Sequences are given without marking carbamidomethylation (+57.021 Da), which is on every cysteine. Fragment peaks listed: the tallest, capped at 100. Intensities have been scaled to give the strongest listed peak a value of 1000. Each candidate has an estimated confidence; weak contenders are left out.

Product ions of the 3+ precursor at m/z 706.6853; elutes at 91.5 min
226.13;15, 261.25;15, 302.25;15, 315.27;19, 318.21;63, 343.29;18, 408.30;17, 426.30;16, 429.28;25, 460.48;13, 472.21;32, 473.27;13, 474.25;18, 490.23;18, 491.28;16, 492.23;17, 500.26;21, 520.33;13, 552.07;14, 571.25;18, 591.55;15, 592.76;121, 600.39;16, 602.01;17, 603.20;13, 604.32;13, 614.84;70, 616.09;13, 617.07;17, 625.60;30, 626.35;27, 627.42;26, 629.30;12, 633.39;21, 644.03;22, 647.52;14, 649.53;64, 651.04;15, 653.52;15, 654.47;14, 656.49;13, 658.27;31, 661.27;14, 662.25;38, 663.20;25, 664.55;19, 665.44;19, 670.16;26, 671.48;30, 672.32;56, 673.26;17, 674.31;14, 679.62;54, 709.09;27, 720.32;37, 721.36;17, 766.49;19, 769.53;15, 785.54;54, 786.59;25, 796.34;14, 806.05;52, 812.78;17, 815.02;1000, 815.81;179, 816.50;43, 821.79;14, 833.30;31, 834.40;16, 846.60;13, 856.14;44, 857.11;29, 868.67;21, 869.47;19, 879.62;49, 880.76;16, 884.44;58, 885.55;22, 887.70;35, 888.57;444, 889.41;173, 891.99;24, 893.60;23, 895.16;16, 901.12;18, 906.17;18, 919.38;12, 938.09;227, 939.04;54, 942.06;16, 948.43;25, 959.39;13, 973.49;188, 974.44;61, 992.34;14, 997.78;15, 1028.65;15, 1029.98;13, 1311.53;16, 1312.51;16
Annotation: y2 +YK[Label:13C(6)15N(2)] (318.21), y5 +LSD (633.39), y6 +S (720.32), y7 +I (833.30), y8 +D (948.43), y12++ (709.09), y14++ +PD (815.02), y15++ +M[Oxidation] (888.57), y15+++ (592.76), y16++ +V (938.09), y7-NH3 (816.50), b5-H2O (472.21), y17++ or b18-H2O++ (973.49), b5-H2O 13C (473.27), y6 13C (721.36), y7 13C (834.40)
Best match: ATAVM[Oxidation]PDGQFK[Label:13C(6)15N(2)]DISLSDYK[Label:13C(6)15N(2)] (prob. 0.99)
Precursor error: +0.9 ppm | Matched intensity: 50% | Bonds covered: 9 of 18 | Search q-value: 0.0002 | Protein: Peroxiredoxin-1 (PRDX1, Q06830) | Location: 17-35 | Protein's organism: Homo sapiens | Observed mass: 2117.034 Da | Order not fixed by the main ion series: A1-A3, P6-D7, G8-K11, L15-D17, Y18-K19

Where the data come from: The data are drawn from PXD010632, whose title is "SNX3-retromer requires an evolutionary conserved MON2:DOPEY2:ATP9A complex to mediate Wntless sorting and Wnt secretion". Species of origin: Homo sapiens. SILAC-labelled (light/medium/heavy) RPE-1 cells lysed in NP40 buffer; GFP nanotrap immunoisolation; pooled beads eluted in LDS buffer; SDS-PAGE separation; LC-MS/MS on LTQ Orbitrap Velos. Recorded for this sample: strain: RPE-1; material: cell lysate; extract: GFP nanotrap immunoprecipitation; silac channels: GFP (light), GFP-SNX3 (medium), GFP-SNX12 (heavy). Protease used: trypsin. Instrument used: LTQ Orbitrap Velos. Fragmentation used: CID. MS2 resolution: low (0.5 m/z tolerance).